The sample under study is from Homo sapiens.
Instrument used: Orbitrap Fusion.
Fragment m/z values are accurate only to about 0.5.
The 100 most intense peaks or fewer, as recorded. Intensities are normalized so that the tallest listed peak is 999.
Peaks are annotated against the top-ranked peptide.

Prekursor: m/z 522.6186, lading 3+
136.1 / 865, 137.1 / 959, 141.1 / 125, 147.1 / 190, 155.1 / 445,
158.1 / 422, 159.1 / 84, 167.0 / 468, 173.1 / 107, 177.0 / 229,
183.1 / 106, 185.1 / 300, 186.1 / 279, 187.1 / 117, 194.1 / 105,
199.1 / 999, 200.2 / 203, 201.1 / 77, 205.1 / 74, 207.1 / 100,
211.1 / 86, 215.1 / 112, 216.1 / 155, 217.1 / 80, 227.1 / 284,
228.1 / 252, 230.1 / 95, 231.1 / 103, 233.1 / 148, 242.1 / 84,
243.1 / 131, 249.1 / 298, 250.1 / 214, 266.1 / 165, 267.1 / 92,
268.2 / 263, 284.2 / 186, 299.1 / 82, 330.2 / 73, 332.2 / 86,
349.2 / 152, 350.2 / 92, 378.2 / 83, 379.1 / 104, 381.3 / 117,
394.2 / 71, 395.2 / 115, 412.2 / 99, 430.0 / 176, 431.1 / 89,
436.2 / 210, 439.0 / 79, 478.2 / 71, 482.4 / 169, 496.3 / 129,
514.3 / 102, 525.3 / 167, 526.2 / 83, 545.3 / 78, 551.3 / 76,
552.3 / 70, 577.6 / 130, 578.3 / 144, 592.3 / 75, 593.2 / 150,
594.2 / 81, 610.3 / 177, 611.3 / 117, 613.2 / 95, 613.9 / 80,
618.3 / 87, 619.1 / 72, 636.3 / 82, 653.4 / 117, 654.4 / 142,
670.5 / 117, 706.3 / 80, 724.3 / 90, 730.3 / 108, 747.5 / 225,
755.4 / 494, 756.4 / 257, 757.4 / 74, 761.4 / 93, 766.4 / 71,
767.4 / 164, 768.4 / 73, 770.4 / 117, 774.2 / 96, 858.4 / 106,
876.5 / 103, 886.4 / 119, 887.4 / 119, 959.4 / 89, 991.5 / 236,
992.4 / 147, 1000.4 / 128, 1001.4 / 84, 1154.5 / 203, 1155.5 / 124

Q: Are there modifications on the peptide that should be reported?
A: Yes, this peptide carries a heavy SILAC label on K13.

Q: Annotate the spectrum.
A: 155.1 y1 +K[Label:13C(6)15N(2)], 268.2 y2 +L, 381.3 y3 +L, 482.4 y4 +T, 610.3 y5 +Q, 747.5 y6 +H, 876.5 y7 +E, 439.0 y7++, 991.5 y8 +D, 496.3 y8++, 1154.5 y9 +Y, 613.2 y10++ +A, 670.5 y11++ +N, 227.1 b2 +LL, 412.2 b4 +NA, 706.3 b12++, 137.1 y1-H2O, 592.3 y5-H2O, 394.2 b4-H2O, 395.2 b4-NH3, 199.1 a2, 136.1 imm Y, 992.4 y8 isotope, 1155.5 y9 isotope

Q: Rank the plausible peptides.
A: LLNAYDEHQTLLK[Label:13C(6)15N(2)], probability 0.99

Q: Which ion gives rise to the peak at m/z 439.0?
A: Ion y7++ is the peak at m/z 439.0: the last 7 residues (EHQTLLK), charge 2+.

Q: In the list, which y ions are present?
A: y1, y2, y3, y4, y5, y6, y7, y8, y9, y10 and y11.

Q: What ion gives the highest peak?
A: What appears at m/z 199.1 is a2, namely the first 2 residues (LL), charge 1+, minus CO.